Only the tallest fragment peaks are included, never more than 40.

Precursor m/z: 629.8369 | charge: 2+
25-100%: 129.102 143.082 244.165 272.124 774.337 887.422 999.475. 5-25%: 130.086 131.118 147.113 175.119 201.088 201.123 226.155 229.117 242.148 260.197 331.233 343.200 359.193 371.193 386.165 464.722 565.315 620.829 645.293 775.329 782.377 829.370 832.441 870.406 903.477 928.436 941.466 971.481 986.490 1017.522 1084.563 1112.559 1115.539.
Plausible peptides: {"EGRVEEEVALK": "99%"}
Modifications: none
Precursor mass error: +2.2 ppm
Explained intensity: 32%
Organism: Stylophora pistillata
Order not fixed by the main ion series: G2-E7
Fragment matches: 129.102 -> y1-H2O, 130.086 -> y1-NH3, 147.113 -> y1, 260.197 -> y2, 331.233 -> y3, 464.722 -> b8^2+, 565.315 -> y10^2+, 620.829 -> precursor-H2O^2+, 829.370 -> b7, 928.436 -> b8, 971.481 -> a9, 999.475 -> b9, 1084.563 -> a10, 1112.559 -> b10

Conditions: Organism: Stylophora pistillata. Conditions of this sample: material: whole body tissue; treatment: seawater pCO2 ~940 ppm; time: 62 days; medium: seawater at 28 C; method: Q Exactive HF, label-free. Peptides were produced with trypsin as the protease. Fragmentation was done with HCD.